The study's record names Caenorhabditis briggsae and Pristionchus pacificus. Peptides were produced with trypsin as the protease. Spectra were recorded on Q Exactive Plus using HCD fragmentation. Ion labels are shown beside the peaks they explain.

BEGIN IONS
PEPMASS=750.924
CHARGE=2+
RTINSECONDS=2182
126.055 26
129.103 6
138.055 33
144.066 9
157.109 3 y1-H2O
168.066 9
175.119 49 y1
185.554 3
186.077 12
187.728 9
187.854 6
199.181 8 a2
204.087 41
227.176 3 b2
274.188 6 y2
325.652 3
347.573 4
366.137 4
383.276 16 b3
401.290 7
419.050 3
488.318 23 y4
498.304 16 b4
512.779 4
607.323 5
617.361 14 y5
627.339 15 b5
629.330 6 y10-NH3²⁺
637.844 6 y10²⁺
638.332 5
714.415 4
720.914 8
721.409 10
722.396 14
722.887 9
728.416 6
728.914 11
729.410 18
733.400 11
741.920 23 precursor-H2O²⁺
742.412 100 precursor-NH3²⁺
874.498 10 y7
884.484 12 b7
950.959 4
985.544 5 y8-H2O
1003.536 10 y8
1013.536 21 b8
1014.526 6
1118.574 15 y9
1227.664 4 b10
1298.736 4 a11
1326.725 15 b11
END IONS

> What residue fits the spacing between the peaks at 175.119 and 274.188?
They sit 99.069 apart, and that matches valine (V) (residue mass 99.068).

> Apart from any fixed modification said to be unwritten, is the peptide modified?
No reportable modification.

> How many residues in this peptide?
It contains 12 residues.

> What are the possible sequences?
IIRDEKEEITVR, probability 99%

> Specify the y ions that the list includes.
y1, y2, y4, y5, y7, y8, y9 and y10.

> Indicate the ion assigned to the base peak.
That peak, m/z 742.412, is precursor-NH3²⁺: the whole peptide after loss of ammonia.

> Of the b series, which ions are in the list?
b2, b3, b4, b5, b7, b8, b10 and b11.

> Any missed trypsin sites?
The enzyme failed to cut after R3 and K6, giving a count of 2.